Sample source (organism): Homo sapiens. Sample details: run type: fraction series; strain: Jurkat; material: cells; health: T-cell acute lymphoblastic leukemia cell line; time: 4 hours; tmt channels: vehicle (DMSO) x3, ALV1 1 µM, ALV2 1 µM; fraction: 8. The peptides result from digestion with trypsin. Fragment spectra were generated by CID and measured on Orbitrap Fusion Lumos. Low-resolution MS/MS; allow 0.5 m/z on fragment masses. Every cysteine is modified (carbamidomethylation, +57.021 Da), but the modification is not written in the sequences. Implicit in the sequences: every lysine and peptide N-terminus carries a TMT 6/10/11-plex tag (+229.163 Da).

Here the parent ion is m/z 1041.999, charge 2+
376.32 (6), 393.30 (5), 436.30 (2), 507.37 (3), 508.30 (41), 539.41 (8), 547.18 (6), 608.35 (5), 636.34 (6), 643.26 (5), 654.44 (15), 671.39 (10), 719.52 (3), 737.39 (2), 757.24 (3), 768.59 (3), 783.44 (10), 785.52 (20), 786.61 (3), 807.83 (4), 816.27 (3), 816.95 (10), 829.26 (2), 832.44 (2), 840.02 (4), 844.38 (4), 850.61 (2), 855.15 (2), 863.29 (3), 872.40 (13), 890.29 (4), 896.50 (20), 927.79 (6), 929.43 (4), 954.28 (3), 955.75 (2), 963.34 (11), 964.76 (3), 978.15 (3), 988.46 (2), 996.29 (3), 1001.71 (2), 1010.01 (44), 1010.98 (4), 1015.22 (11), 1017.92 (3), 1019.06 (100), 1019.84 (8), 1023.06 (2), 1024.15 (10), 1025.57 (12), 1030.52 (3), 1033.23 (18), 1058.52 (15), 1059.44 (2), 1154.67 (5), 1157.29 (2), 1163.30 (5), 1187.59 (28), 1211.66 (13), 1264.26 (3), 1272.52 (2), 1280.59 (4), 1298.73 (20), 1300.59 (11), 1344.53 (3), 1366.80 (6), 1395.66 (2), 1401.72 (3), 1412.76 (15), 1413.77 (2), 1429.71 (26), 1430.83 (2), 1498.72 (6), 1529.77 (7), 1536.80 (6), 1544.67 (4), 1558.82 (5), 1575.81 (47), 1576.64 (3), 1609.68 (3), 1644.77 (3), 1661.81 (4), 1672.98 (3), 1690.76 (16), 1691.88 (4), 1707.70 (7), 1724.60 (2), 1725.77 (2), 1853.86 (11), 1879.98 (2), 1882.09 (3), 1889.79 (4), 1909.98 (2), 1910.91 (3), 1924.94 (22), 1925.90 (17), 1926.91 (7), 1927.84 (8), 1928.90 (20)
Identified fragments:
376.32	y1
539.41	y2
654.44	y3
783.44	y4
896.50	y5
1025.57	y6
1154.67	y7
1211.66	y8
1298.73	y9
1412.76	y10
1575.81	y11
393.30	b1
508.30	b2
671.39	b3
785.52	b4
872.40	b5
929.43	b6
1058.52	b7
1187.59	b8
1300.59	b9
1429.71	b10
1544.67	b11
1707.70	b12
636.34	y3-H2O
1280.59	y9-H2O
1395.66	y10-NH3
1558.82	y11-NH3
844.38	a5
1030.52	a7
1401.72	a10
1690.76	y12 or b12-NH3
1033.23	parent-H2O²⁺
786.61	b4 13C
1059.44	b7 13C
1413.77	y10 13C
1430.83	b10 13C
1576.64	y11 13C
Interpretation: YDYNSGEELES(fo)YK
P(correct): 90%
Modifications: formylation on S11
Formula: C87[13C]8H137N17[15N]2O33
Calculated mass: 2081.9835 Da
Explained intensity: 49%
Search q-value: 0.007
Protein: Serine-threonine kinase receptor-associated protein (STRAP, Q9Y3F4)
Observed mass: 2081.983 Da
Order not fixed by the main ion series: none